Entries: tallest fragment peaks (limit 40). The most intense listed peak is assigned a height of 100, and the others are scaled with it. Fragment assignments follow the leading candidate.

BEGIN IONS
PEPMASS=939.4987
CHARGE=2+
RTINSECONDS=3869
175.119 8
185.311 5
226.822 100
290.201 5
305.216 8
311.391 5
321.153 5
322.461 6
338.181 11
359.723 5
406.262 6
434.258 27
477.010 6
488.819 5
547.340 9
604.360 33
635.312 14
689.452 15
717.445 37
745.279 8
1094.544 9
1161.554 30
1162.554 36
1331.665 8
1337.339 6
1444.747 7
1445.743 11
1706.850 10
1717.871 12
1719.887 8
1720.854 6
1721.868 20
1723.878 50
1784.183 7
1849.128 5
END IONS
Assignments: 175.12 -> y1+, 338.18 -> y2+, 635.31 -> y5+, 1161.55 -> y10+, 1331.67 -> y12+, 1444.75 -> y13+, 434.26 -> b1+, 547.34 -> b2+, 604.36 -> b3+, 717.45 -> b4+, 321.15 -> y2-NH3+, 406.26 -> a1+, 689.45 -> a4+, 305.22 -> cleaved tag, 1162.55 -> y10+ isotope, 1445.74 -> y13+ isotope
Likeliest peptide: [TMTpro]-ELGIPVNSEPAEYR
Estimated confidence: confident, 99%
Runners-up: none in contention
Calculated monoisotopic mass: 1876.9855 Da
Share of listed intensity explained: 49%
Bonds covered: 7 of 13
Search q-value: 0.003

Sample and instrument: Digestion: trypsin. The measurements were made on Orbitrap Fusion Lumos.